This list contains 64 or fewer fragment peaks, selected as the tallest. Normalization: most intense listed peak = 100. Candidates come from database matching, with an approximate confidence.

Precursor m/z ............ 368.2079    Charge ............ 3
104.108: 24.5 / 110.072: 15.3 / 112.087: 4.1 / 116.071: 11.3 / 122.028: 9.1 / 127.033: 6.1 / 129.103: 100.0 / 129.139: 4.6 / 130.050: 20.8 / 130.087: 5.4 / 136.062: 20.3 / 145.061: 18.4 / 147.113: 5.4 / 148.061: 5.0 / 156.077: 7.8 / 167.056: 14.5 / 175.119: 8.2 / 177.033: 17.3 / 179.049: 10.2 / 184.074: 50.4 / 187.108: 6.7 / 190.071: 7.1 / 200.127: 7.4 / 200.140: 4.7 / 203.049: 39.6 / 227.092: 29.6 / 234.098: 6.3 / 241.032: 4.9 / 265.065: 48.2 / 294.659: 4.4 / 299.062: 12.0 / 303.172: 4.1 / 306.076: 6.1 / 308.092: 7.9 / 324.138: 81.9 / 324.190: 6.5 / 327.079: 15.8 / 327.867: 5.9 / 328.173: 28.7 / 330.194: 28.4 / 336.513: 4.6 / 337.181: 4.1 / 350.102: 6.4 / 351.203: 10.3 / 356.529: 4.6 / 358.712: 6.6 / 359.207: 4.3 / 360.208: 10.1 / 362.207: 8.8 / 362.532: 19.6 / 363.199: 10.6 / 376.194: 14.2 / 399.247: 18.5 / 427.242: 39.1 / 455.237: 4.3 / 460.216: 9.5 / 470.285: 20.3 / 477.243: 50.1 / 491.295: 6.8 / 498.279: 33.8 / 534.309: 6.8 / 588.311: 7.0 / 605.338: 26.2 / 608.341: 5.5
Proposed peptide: RGNVAKTSRN
Confidence in the match: secure, 99%
Bond coverage: 5 of 9; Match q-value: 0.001; Order taken from the database: R1-N3, S8-N10
Matched peaks: 477.243 y4 | 427.242 b4 | 498.279 b5 | 328.173 b3 | 605.338 y5 | 470.285 a5 | 362.532 precursor-NH3^3 | 399.247 a4 | 376.194 y3 | 460.216 y4-NH3 | 362.207 precursor-H2O^3 | 156.077 b3-NH3^2 | 588.311 y5-NH3 | 294.659 y5-NH3^2 | 303.172 y5^2 | 112.087 Imm-R-NH3

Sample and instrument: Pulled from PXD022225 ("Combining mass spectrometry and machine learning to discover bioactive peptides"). Sample: Mus musculus. Sample preparation did not include digestion with a protease. Fragmentation was carried out by HCD.